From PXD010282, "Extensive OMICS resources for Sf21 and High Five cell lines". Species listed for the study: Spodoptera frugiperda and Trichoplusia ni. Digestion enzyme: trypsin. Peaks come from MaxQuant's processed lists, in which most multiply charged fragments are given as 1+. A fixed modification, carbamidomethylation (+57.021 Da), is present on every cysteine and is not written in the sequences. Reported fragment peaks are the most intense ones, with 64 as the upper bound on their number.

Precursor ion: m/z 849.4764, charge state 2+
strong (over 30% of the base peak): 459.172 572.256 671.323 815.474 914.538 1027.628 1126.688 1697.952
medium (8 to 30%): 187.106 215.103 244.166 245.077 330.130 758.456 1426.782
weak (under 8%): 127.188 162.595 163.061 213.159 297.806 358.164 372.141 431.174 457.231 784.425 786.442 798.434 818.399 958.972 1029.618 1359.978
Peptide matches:
- DVDEIVLVGGSTRIPK	0.99
Formula: C74H128N20O25
Monoisotopic mass: 1696.9359 Da
Measured neutral mass: 1696.938 Da
Residues whose order the peaks leave open: D1-V2, G10-I14, P15-K16
Matched peaks:
a2 187.106
IV internal 213.159
b2 215.103
y2 244.166
DE internal 245.077
b3 330.130
DEI internal 358.164
a4 431.174
VDEI internal 457.231
b4 459.172
b5 572.256
b6 671.323
y7 758.456
y8 815.474
y9 914.538
y10 1027.628
y11 1126.688
parent 1697.952